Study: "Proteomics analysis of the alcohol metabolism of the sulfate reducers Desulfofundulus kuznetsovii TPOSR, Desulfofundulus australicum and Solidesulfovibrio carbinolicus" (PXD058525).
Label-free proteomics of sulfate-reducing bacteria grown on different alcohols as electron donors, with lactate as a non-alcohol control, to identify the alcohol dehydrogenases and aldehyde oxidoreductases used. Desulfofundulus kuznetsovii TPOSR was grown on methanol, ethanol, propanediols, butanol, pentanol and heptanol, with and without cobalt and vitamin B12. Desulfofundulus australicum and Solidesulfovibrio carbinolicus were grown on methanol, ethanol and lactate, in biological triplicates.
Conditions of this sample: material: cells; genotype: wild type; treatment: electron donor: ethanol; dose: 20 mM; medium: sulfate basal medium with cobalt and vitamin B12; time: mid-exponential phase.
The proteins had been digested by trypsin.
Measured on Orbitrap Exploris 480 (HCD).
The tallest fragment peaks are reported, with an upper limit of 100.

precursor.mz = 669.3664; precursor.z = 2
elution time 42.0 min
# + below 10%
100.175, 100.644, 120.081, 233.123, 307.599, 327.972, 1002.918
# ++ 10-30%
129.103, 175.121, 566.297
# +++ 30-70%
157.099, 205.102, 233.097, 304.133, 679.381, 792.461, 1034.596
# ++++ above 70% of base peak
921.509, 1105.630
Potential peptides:
  TMALEILEYVR | high, 99%
Mods: none | Precursor error: +9.1 ppm | Explained intensity: 80% | Backbone bonds with an ion: 7 of 10 | From protein: Thioredoxin domain-containing protein (C3Y92_11335, A0A4P6HKX5) | Residues: 298-308 | Observed mass: 1336.718 Da
Labelled peaks: y1 175.121 | a2 205.102 | b2 233.097 | b3 304.133 | y4 566.297 | y5 679.381 | y6 792.461 | y7 921.509 | y8 1034.596 | y9 1105.630